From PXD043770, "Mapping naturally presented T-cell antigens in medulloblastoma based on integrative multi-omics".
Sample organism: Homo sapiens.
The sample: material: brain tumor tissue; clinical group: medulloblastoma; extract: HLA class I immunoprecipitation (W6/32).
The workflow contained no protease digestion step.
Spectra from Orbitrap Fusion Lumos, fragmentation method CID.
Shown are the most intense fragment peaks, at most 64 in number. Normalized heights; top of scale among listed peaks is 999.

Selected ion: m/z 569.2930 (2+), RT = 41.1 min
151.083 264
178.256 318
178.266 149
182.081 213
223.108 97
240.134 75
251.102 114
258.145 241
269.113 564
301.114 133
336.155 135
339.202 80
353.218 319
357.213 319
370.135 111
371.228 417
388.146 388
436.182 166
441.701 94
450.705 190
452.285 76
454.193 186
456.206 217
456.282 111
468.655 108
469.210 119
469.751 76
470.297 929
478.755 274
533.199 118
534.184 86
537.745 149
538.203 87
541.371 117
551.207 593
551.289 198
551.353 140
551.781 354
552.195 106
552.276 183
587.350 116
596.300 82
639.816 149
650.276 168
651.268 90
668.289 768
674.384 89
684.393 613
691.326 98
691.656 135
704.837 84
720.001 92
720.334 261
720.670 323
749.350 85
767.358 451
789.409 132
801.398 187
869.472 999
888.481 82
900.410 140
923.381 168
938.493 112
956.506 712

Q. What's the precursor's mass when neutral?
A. The value is 1136.571 Da, the product of (m/z − 1.00728) and 2.

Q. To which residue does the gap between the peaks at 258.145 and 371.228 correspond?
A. Peak-to-peak difference 113.083; matches leucine or isoleucine (L/I), residue mass 113.084.

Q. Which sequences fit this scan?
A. KEIVVDGQSY (98%)

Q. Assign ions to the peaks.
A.
182.08  y1 +Y
269.11  y2 +S
454.19  y4 +GQ
668.29  y6 +VD
767.36  y7 +V
258.15  b2 +KE
371.23  b3 +I
470.30  b4 +V
684.39  b6 +VD
869.47  b8 +GQ
956.51  b9 +S
478.76  b9++
251.10  y2-H2O
436.18  y4-H2O
551.21  y5-H2O
552.20  y5-NH3
650.28  y6-H2O
651.27  y6-NH3
749.35  y7-H2O
240.13  b2-H2O
353.22  b3-H2O
452.29  b4-H2O
551.35  b5-H2O
938.49  b9-H2O
469.75  b9-H2O++
301.11  internal DGQ
388.15  internal DGQS

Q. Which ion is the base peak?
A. The signal at m/z 869.472 corresponds to b8, namely the first 8 residues (KEIVVDGQ), charge 1+.